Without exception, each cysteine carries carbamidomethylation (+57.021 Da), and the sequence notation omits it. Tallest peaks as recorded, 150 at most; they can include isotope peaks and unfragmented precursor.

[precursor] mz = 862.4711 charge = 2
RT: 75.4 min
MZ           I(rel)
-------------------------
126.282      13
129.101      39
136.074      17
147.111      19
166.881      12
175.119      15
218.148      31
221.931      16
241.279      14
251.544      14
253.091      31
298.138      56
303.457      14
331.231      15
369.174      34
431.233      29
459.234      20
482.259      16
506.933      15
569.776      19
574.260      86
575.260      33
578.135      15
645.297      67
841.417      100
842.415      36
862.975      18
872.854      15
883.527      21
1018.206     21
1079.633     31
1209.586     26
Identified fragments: 147.111 is y1 | 218.148 is y2 | 331.231 is y3 | 883.527 is y9 | 1079.633 is y11 | 459.234 is b4 | 574.260 is b5 | 645.297 is b6 | 841.417 is b8 | 569.776 is b11^2 | 1209.586 is b12 | 129.101 is y1-18 | 253.091 is HD internal | 298.138 is PAE internal | 369.174 is PAEA internal | 482.259 is PAEAL internal | 575.260 is b5 iso1 | 842.415 is b8 iso1
Assignment: (pyro)-QPIHDAPVPAEALALAK, probability 99%
Modifications: cyclisation to pyroglutamate on the N-terminus | Calculated monoisotopic mass: 1722.9305 Da | Mass error: -1.6 ppm | Matched intensity: 75% | Protein match: Dihydrofolate synthase/folylpolyglutamate synthase (folC, A0A0K2GAG2) | Protein positions: 382-398 | Protein's organism: Nitrospira moscoviensis | Measured neutral mass: 1722.928 Da | Residues the ladder does not order: Q1-H4, P7-V8, P9-E11, L13-A14

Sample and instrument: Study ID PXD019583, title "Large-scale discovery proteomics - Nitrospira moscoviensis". The sample was obtained from Nitrospira moscoviensis. Conditions of this sample: run type: fraction series; strain: M-1; genome: NZ_CP011801.1; material: cells; medium: NOB mineral salts medium with nitrite; setting: membrane bioreactor, steady state; extract: soluble protein fraction, high pH reversed-phase fractionated; fraction: high pH fraction 4. Protease used: trypsin. Note that the instrument was Q Exactive.